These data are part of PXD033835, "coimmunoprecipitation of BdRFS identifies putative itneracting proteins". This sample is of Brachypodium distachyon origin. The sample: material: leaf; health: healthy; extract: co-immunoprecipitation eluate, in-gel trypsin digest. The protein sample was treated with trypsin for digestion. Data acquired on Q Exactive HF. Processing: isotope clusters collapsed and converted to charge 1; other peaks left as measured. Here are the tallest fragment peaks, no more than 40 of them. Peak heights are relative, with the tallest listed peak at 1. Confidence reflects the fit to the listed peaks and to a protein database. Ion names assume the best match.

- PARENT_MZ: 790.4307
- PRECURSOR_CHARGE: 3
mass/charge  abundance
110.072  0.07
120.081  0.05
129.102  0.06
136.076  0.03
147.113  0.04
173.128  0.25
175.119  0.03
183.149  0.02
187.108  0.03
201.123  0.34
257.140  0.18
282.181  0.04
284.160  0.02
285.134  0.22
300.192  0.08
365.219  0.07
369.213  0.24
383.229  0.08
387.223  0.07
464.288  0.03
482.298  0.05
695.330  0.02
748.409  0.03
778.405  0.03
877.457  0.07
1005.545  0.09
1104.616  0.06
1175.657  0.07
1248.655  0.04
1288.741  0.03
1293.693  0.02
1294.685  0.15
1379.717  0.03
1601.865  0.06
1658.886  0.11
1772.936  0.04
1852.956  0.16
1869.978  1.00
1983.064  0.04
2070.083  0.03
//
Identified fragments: y1 +R at 175.119, y7 at 748.409, y8 +E at 877.457, y9 +K at 1005.545, y10 +V at 1104.616, y11 +A at 1175.657, y12 +L at 1288.741, y15 +PSE at 1601.865, y16 +G at 1658.886, y17 +N at 1772.936, y18 +P at 1869.978, y19 +I at 1983.064, y20 +S at 2070.083, b2 +TV at 201.123, b3 +V at 300.192, b4 +S at 387.223, y18-NH3 at 1852.956, b3-H2O at 282.181, b4-H2O at 369.213, b5-H2O at 482.298, b13-NH3 at 1248.655, a2 at 173.128, internal-VS at 187.108
Best candidate: TVVSIPNGPSELAVKEAAW(+3.99)GLAR
Chance of being right: 80%
Observed mass: 2368.270 Da